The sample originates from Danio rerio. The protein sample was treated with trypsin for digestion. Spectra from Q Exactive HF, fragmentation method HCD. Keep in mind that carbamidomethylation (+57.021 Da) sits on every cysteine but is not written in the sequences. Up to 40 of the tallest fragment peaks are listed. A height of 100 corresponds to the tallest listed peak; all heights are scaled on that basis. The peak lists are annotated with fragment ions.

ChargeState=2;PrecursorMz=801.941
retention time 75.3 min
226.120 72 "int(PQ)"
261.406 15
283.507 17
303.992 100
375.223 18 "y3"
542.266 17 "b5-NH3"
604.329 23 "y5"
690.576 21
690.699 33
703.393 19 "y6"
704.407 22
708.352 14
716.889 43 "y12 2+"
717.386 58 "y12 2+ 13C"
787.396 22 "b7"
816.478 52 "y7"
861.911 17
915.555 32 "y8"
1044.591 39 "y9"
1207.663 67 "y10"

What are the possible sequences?
LGPQYEVLVTQVEK (firm, 99%)